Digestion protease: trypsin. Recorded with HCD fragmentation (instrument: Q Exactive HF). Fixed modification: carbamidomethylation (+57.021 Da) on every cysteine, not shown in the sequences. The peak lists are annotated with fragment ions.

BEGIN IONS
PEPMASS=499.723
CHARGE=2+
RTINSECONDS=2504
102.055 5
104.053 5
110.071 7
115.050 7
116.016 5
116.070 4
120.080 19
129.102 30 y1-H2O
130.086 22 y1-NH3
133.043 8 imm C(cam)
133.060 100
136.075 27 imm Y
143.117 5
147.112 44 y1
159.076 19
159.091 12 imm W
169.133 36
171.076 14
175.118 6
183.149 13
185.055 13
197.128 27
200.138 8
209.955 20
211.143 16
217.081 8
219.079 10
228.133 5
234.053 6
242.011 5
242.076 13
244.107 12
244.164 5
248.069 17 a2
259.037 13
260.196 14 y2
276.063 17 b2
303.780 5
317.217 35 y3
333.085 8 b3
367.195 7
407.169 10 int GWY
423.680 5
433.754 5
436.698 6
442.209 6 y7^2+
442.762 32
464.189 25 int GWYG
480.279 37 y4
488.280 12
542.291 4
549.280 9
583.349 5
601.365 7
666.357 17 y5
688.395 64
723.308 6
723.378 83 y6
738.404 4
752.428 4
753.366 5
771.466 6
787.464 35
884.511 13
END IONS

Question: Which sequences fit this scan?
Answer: {"DCGWYGIK": "99%"}

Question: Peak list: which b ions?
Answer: b2 and b3.

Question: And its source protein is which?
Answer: Integumentary mucin C.1-like (LOC116298803, A0A6P8IC48, Actinia tenebrosa), residues 91 to 98.